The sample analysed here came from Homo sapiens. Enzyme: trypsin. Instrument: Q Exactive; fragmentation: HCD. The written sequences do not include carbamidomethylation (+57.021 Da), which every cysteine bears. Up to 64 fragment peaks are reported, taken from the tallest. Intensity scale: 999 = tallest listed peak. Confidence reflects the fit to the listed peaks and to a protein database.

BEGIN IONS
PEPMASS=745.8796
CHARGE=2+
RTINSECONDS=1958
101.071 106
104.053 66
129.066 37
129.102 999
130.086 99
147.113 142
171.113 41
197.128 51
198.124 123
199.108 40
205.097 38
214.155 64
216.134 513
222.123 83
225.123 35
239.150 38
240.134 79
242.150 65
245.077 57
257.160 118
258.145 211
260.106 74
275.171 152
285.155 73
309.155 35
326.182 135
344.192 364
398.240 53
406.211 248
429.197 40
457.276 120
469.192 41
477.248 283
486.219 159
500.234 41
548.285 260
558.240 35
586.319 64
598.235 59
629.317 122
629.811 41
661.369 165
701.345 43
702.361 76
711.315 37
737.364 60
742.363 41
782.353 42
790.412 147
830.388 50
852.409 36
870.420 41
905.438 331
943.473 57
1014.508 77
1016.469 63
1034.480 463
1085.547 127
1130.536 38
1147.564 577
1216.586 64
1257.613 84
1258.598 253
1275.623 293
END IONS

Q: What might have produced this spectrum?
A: SKQLEDELAAMQK (confidence 0.99)

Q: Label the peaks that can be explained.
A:
y1	147.113
y2	275.171
y3	406.211
y4	477.248
y5	548.285
y6	661.369
y7	790.412
y8	905.438
y9	1034.480
y10	1147.564
y11	1275.623
y12^2	702.361
b2	216.134
b3	344.192
b4	457.276
b5	586.319
b6	701.345
b7	830.388
b8	943.473
b9	1014.508
b10	1085.547
b11	1216.586
y1-H2O	129.102
y1-NH3	130.086
y2-H2O	257.160
y2-NH3	258.145
y9-H2O	1016.469
y10-NH3	1130.536
y11-H2O	1257.613
y11-NH3	1258.598
b2-H2O	198.124
b2-NH3	199.108
b3-H2O	326.182
p-NH3^2	737.364
QL-CO internal	214.155
QL internal	242.150
ED internal	245.077
MQ internal	260.106
DELA internal	429.197
QLED internal	486.219
immonium Q	101.071
immonium M	104.053

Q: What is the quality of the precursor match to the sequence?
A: Theory gives m/z 745.8796; the error is then 0.0 ppm.

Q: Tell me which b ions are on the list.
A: b2, b3, b4, b5, b6, b7, b8, b9, b10 and b11.